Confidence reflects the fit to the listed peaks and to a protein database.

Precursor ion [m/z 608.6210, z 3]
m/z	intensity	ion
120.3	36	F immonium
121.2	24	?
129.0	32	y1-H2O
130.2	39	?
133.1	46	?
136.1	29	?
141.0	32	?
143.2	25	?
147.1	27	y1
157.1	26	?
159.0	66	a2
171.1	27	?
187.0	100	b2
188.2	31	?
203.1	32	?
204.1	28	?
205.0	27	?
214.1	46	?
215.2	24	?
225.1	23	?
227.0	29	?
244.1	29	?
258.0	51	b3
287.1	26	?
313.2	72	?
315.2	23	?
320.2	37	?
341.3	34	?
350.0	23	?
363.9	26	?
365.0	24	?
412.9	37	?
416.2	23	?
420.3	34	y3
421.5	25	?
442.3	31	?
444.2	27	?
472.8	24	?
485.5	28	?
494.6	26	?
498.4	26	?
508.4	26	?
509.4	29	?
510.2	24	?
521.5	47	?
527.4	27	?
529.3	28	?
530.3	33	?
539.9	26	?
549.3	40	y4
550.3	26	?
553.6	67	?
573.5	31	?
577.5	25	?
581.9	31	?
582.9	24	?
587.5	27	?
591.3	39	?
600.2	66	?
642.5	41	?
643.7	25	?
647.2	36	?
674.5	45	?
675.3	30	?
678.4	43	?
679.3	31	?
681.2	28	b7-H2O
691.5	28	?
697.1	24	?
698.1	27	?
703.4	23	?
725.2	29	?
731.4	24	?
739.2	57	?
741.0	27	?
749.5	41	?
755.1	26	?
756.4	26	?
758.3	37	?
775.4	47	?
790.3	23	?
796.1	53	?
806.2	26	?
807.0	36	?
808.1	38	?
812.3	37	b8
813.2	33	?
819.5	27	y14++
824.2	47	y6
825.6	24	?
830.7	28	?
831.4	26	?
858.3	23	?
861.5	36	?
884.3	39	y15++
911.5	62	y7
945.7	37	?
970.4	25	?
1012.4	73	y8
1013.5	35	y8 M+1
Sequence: GEAPENTLTSFQEC(cam)LK, probability 99%
Mods: carbamidomethylation on C14; Elemental formula: C77H122N20O29S; Calculated mass: 1822.8407 Da; Bonds covered: 9 of 15; Precursor neutral mass: 1822.841 Da

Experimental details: The protease used was trypsin. Fragmentation by HCD; spectra measured on Orbitrap Fusion. Low-resolution MS/MS; allow 0.5 m/z on fragment masses.